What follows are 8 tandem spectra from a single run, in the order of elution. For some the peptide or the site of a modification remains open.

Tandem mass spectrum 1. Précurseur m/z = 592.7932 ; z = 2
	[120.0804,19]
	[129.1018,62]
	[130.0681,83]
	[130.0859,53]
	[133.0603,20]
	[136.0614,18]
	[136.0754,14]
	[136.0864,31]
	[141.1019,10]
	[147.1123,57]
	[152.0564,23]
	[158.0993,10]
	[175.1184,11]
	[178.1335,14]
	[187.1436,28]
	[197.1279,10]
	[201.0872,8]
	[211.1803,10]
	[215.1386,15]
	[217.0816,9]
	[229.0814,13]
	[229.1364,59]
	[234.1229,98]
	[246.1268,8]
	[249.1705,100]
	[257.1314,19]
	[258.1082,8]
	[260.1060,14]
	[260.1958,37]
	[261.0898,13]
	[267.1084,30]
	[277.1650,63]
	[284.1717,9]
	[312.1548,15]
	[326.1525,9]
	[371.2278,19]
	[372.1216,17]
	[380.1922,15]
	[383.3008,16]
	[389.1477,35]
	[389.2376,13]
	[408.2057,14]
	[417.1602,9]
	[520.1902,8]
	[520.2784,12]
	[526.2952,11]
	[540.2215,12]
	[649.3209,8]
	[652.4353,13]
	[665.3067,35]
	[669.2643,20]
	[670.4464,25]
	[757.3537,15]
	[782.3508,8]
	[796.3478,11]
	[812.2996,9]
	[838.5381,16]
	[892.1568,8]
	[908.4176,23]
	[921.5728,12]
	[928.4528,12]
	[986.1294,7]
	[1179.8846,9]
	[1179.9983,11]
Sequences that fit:
* [Delta:H(2)C(2)]-VMC[Carbamidomethyl]IEHEIK (fairly high, 85%)
* anything else (very low, 15%)
Modifications: an acetaldehyde adduct on the N-terminus and carbamidomethylation on C3; Stretches of unproven order: V1-M2, I4-E5
Ions assigned:
y1-H2O	129.1018
y1-NH3	130.0859
y1	147.1123
a2	229.1364
b2	257.1314
y2	260.1958
y3-H2O	371.2278
internal IEH	380.1922
y3	389.2376
b3	417.1602
y4	526.2952
internal C[Carbamidomethyl]IEH	540.2215
b6	796.3478
y7	928.4528

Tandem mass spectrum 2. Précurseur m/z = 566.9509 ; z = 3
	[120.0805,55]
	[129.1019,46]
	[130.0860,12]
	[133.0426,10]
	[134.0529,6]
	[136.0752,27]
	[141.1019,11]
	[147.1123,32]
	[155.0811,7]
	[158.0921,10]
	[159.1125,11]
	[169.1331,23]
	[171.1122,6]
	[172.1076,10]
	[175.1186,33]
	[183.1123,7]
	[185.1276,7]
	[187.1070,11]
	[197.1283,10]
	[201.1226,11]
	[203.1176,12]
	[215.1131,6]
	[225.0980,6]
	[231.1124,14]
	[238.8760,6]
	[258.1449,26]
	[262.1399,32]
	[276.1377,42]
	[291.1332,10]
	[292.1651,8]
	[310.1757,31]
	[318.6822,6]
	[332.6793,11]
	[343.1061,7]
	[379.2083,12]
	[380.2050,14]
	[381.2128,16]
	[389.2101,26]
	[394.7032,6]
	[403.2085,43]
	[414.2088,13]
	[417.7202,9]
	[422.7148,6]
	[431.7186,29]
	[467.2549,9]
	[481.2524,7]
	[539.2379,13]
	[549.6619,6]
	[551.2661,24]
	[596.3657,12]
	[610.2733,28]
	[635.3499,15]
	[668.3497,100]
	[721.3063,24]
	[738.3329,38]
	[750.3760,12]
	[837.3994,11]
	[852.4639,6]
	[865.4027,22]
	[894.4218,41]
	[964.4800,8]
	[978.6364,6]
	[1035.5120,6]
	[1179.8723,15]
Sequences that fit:
* [Delta:H(2)C(2)]-RLWADHGVQAC[Carbamidomethyl]FGR (medium, 80%)
* anything else (very low, 20%)
Ions assigned:
F immonium	120.0805
C(cam) immonium	133.0426
y1-NH3	158.0921
y1	175.1186
y2-NH3	215.1131
y3	379.2083
b6++	403.2085
b7-H2O++	422.7148
b7++	431.7186
b8++	481.2524
y4	539.2379
y5	610.2733
b5	668.3497
y6-NH3	721.3063
y6	738.3329
y7	837.3994
y8	894.4218

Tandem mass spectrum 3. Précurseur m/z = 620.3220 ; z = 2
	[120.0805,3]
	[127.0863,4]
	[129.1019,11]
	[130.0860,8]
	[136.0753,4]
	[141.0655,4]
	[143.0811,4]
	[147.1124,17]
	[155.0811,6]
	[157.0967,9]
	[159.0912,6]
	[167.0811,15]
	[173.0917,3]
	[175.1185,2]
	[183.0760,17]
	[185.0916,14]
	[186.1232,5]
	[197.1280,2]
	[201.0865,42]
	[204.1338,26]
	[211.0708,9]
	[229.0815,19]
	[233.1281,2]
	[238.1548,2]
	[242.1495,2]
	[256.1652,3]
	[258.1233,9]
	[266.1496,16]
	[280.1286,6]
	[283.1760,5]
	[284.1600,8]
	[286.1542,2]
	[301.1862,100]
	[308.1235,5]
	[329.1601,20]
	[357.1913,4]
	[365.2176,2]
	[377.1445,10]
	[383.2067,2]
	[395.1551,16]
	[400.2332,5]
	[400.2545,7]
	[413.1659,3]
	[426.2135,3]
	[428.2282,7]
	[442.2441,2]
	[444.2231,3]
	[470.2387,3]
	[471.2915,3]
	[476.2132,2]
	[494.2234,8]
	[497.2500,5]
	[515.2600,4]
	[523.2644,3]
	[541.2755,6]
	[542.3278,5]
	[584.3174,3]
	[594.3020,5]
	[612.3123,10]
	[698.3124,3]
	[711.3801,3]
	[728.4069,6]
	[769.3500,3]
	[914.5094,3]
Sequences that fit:
* [Delta:H(2)C(2)]-DSPSVWAAVPGK (fairly high, 90%)
Modifications: an acetaldehyde adduct on the N-terminus; Stretches of unproven order: D1-S2
Ions assigned:
internal PG-CO	127.0863
y1-H2O	129.1019
y1-NH3	130.0860
internal AA	143.0811
y1	147.1124
internal PG	155.0811
internal SP-CO	157.0967
W immonium	159.0912
internal SP-H2O	167.0811
internal SP	185.0916
y2-H2O	186.1232
internal VP	197.1280
a2	201.0865
y2	204.1338
b2-H2O	211.0708
b2	229.0815
internal AAV	242.1495
internal WA	258.1233
y3-H2O	283.1760
y3-NH3	284.1600
internal VW	286.1542
y3	301.1862
b3-H2O	308.1235
internal WAA	329.1601
internal VWA	357.1913
b4-H2O	395.1551
y4	400.2545
b4	413.1659
internal VWAA	428.2282
internal SVWA	444.2231
internal PSVW	470.2387
y5	471.2915
b5-H2O	494.2234
internal PSVWA	541.2755
y6	542.3278
internal PSVWAA	612.3123
b6	698.3124
y7-NH3	711.3801
y7	728.4069
b7	769.3500
y9	914.5094

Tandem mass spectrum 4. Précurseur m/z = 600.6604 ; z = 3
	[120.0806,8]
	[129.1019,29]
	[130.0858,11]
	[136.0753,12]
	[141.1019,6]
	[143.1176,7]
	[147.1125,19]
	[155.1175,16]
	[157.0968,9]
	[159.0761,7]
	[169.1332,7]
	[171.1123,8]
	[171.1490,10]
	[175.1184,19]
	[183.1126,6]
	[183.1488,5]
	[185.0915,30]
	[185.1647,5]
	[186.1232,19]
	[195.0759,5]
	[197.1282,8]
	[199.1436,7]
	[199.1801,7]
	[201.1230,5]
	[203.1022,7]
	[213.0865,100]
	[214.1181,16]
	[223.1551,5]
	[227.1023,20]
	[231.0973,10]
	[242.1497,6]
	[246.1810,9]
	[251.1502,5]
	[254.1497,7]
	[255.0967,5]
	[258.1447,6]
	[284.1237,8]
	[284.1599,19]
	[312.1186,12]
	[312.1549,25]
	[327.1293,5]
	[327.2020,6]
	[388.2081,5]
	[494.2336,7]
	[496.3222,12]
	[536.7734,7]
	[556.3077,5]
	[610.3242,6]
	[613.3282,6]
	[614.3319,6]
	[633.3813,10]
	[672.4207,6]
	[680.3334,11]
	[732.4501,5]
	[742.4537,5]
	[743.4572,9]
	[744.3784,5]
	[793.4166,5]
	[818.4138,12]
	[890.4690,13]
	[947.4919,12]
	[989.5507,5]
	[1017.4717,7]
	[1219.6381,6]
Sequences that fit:
* [Delta:H(2)C(2)]-EGVIGVTEEQVHHIVK (fairly high, 90%)
Modifications: an acetaldehyde adduct on the N-terminus; Stretches of unproven order: E1-G2, I4-V6, T7-E8, E9-Q10, H13-I14
Ions assigned:
y1-H2O	129.1019
y1-NH3	130.0858
y1	147.1125
a2	185.0915
b2-H2O	195.0759
b2	213.0865
y2	246.1810
internal GVT	258.1447
a3	284.1599
b3	312.1549
internal GVIG	327.2020
internal HHI	388.2081
internal EQVH	494.2336
y4	496.3222
y10++	610.3242
y5	633.3813
y6	732.4501
y8	989.5507
y10	1219.6381

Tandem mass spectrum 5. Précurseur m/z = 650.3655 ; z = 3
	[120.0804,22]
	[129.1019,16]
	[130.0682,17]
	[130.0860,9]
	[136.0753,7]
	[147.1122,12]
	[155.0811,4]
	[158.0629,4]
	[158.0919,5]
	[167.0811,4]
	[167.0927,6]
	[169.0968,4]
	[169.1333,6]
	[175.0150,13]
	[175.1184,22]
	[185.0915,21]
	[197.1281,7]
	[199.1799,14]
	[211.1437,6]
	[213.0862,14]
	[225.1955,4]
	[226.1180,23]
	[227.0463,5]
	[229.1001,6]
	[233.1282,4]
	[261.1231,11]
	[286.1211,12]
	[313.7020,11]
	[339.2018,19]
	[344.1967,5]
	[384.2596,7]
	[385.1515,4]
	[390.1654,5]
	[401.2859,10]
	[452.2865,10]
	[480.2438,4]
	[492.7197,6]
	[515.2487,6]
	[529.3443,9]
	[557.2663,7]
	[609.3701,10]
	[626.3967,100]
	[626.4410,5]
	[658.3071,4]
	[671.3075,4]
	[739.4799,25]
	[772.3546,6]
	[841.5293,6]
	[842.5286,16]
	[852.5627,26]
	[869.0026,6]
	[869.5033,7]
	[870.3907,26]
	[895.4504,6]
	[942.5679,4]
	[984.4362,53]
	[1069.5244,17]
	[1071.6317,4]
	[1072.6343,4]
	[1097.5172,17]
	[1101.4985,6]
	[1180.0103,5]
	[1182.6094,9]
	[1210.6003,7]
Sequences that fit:
* [Delta:H(2)C(2)]-DATSRPTDNILIPQLIR (medium, 80%)
* anything else (very low, 20%)
Ions assigned:
y1-NH3	158.0919
y1	175.1184
a2	185.0915
internal IP	211.1437
b2	213.0862
internal PQ	226.1180
y5++	313.7020
internal IPQ	339.2018
y3-NH3	384.2596
y3	401.2859
internal LIPQ	452.2865
b9++	492.7197
y4	529.3443
b5	557.2663
y5-NH3	609.3701
y5	626.3967
y6	739.4799
y7	852.5627
y15++	869.0026
y15++ M+1	869.5033
b8	870.3907
b9	984.4362
a10	1069.5244
b10	1097.5172
a11	1182.6094
b11	1210.6003

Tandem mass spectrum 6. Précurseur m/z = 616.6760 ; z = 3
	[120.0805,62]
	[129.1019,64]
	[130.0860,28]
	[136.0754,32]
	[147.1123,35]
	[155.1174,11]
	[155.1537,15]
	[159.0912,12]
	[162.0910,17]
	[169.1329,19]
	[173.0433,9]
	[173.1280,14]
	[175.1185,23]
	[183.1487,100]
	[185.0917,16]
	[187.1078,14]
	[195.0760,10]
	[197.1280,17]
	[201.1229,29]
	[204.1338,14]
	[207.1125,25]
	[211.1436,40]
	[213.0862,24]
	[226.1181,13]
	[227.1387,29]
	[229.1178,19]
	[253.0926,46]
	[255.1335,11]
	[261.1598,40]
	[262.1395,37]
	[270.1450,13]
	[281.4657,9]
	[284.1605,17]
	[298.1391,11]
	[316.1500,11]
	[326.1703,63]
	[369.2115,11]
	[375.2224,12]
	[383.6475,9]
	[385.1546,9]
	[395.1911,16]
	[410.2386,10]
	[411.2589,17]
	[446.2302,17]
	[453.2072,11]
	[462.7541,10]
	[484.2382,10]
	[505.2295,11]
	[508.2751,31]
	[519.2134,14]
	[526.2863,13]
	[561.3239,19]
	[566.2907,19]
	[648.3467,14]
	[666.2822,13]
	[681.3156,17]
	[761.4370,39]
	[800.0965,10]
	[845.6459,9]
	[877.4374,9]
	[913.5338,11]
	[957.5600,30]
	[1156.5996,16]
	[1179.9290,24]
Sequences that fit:
* [Delta:H(2)C(2)]-LADISLHDPVSISVLDK (fairly high, 85%)
* anything else (very low, 15%)
Modifications: an acetaldehyde adduct on the N-terminus; Stretches of unproven order: L1-A2, I4-S5, L6-D8, P9-V10, S11-I12, S13-V14
Ions assigned:
y1-H2O	129.1019
y1-NH3	130.0860
y1	147.1123
a2	183.1487
b2	211.1436
y2	262.1395
internal PVS	284.1605
internal DIS-H2O	298.1391
internal DIS	316.1500
b3	326.1703
y3	375.2224
b8++	446.2302
internal SLHD	453.2072
b5-H2O	508.2751
b5	526.2863
y5	561.3239
y7	761.4370
y9	957.5600
b11-H2O	1156.5996

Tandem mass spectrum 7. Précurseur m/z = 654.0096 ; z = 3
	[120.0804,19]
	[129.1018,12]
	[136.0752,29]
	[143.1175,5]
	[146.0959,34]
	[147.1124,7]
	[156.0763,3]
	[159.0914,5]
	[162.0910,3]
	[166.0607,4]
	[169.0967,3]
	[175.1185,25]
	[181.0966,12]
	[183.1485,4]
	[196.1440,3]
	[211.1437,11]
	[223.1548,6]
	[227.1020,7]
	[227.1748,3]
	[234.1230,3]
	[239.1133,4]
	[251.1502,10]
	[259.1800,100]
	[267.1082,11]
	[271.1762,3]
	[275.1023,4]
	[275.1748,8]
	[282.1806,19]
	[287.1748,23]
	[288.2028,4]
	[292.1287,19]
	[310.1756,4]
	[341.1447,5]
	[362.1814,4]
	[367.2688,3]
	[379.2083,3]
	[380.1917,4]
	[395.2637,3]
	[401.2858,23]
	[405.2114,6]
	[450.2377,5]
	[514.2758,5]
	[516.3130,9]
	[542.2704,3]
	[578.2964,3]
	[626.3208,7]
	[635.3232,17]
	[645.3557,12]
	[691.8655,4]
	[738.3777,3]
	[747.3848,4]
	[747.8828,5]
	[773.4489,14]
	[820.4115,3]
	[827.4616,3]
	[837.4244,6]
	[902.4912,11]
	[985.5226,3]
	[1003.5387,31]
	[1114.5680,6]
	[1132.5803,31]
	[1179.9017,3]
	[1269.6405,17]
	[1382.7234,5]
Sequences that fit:
* [Delta:H(2)C(2)]-FLYQLHETEKEDLIR (fairly high, 85%)
* anything else (very low, 15%)
Modifications: an acetaldehyde adduct on the N-terminus; Stretches of unproven order: F1-L2
Ions assigned:
F immonium	120.0804
Y immonium	136.0752
a1	146.0959
y1	175.1185
internal LH-CO	223.1548
internal LI	227.1748
internal HE-CO	239.1133
internal LH	251.1502
a2	259.1800
internal HE	267.1082
y2-NH3	271.1762
b2	287.1748
y2	288.2028
internal YQ	292.1287
internal LHE-H2O	362.1814
internal QLH	379.2083
internal LHE	380.1917
y3	401.2858
internal LYQ	405.2114
b3	450.2377
y4	516.3130
internal YQLH	542.2704
b4	578.2964
y10-H2O++	626.3208
y10++	635.3232
y5	645.3557
y11++	691.8655
y12-NH3++	747.3848
y12-NH3++ M+1	747.8828
y6	773.4489
y13++	837.4244
y7	902.4912
y8-H2O	985.5226
y8	1003.5387
y9-H2O	1114.5680
y9	1132.5803
y10	1269.6405
y11	1382.7234

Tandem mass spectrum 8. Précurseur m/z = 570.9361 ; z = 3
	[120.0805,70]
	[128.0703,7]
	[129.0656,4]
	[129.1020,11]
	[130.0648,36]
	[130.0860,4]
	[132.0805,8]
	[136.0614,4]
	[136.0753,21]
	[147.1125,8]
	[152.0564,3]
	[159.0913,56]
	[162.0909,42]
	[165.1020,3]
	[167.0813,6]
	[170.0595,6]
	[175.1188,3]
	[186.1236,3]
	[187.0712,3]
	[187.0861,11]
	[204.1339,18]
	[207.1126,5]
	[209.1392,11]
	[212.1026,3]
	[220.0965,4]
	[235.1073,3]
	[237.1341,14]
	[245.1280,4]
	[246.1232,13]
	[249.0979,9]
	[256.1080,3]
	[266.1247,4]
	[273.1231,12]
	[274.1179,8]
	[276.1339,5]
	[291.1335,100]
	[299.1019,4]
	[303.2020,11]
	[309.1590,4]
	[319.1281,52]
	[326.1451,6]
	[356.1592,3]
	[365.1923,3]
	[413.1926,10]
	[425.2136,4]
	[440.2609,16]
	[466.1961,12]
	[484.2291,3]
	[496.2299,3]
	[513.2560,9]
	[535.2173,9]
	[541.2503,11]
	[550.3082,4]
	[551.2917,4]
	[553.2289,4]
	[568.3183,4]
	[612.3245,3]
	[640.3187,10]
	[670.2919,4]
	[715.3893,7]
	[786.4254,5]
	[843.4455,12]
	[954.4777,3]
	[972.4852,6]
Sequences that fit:
* [Delta:H(2)C(2)]-EYFSWEGAFQHVGK (fairly high, 90%)
Modifications: an acetaldehyde adduct on the N-terminus; Stretches of unproven order: E1-Y2
Ions assigned:
F immonium	120.0805
a1	128.0703
internal GA	129.0656
y1-H2O	129.1020
y1-NH3	130.0860
Y immonium	136.0753
y1	147.1125
W immonium	159.0913
y2-H2O	186.1236
internal EG	187.0712
y2	204.1339
internal FS-CO	207.1126
internal HV-CO	209.1392
internal FS	235.1073
internal HV	237.1341
internal SW-CO	246.1232
internal SW-H2O	256.1080
internal QH	266.1247
internal SW	274.1179
internal FQ	276.1339
a2	291.1335
y3	303.2020
b2	319.1281
internal QHV	365.1923
internal FQH	413.1926
y4	440.2609
b3	466.1961
internal AFQH	484.2291
b4-H2O	535.2173
y5-NH3	551.2917
b4	553.2289
y5	568.3183
y6	715.3893
y7	786.4254
y8	843.4455
y9-H2O	954.4777
y9	972.4852

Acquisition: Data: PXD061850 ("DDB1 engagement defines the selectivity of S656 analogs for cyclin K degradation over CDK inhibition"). Origin (species): Homo sapiens. Protease for the digest: trypsin. Acquisition: HCD on Q Exactive HF.